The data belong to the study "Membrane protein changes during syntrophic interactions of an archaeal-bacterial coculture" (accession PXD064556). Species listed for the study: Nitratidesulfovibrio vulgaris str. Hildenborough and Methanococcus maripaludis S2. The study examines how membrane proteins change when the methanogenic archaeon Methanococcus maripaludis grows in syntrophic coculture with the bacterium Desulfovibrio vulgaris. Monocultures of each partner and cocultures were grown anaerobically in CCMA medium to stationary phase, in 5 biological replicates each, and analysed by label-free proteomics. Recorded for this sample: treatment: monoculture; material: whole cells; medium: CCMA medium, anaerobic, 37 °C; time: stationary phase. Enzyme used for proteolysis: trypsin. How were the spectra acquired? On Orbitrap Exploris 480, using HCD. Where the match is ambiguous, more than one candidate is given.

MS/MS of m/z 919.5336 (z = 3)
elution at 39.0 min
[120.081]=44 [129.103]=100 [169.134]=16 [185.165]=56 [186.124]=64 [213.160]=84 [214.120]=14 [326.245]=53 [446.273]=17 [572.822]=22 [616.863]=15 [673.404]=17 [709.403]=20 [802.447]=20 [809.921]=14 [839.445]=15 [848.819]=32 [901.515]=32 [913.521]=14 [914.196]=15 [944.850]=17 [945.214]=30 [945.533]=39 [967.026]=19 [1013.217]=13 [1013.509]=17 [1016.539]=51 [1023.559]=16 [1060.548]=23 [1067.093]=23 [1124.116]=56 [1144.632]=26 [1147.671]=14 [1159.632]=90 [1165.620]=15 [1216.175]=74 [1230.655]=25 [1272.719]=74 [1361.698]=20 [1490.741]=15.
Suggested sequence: IVILANSIFGRDVTIKDVNLEGITR
Estimated probability: 0.50
Other candidates: IVILANSLFGRDVTIKDVNLEGITR (prob. 0.50)
Precursor neutral mass: 2755.579 Da
Fragment assignments for the first candidate: 1159.632 [y21^2+]; 213.160 [b2]; 1272.719 [y23^2+]; 1216.175 [y22^2+]; 186.124 [y3-H2O^2+]; 1124.116 [y20^2+]; 185.165 [a2]; 326.245 [b3]; 1016.539 [y9]; 120.081 [Imm-F]; 848.819 [y23^3+]; 901.515 [y8]; 1144.632 [y10]; 1067.093 [y19^2+]; 572.822 [y10^2+]; 802.447 [y7]; 967.026 [y17^2+]; 446.273 [y4]; 214.120 [int. VN]; 913.521 [prec-H2O^3+]